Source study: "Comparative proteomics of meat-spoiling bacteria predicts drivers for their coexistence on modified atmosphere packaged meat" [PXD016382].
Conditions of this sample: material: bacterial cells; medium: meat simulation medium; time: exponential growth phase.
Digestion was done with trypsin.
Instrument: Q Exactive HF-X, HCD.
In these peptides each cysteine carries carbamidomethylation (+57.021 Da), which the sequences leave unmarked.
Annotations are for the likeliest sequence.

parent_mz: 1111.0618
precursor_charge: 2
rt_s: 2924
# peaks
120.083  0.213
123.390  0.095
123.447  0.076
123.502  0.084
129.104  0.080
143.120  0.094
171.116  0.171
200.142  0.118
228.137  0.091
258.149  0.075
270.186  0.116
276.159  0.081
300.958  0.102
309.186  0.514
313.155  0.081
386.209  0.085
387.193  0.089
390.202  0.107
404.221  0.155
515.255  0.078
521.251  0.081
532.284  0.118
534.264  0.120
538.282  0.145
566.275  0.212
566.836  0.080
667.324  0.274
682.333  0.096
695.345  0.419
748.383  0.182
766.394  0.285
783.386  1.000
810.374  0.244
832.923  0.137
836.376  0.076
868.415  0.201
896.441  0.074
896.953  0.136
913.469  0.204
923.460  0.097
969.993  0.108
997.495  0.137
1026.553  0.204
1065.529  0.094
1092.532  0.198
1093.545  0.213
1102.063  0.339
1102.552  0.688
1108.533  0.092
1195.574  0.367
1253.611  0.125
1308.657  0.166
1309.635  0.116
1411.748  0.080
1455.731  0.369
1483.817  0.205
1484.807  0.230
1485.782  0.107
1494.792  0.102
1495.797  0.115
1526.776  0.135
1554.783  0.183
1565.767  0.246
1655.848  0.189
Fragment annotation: 276.159 [y2] | 404.221 [y3] | 532.284 [y4] | 695.345 [y5] | 810.374 [y6] | 923.460 [y7] | 1108.533 [y9] | 1195.574 [y10] | 1308.657 [y11] | 1455.731 [y12] | 1655.848 [y14] | 896.953 [y15++] | 997.495 [y17++] | 228.137 [b2] | 566.275 [b5] | 667.324 [b6] | 766.394 [b7] | 913.469 [b8] | 1026.553 [b9] | 1411.748 [b13] | 1526.776 [b14] | 129.104 [y1-H2O] | 258.149 [y2-H2O] | 386.209 [y3-H2O] | 387.193 [y3-NH3] | 515.255 [y4-NH3] | 748.383 [b7-H2O] | 896.441 [b8-NH3] | 200.142 [a2] | 538.282 [a5] | 1102.063 [precursor-H2O++] | 1102.552 [precursor-NH3++] | 120.083 [Imm-F]
Interpretation: NLSNHTVFLSNALDYQQEK, 0.99
Molecular formula: C97H149N27O33
Monoisotopic mass: 2220.0811 Da
Intensity explained: 54%
Species: Brochothrix thermosphacta
Order not fixed by the main ion series: N1-L2, S3-N4, N11-A12, E18-K19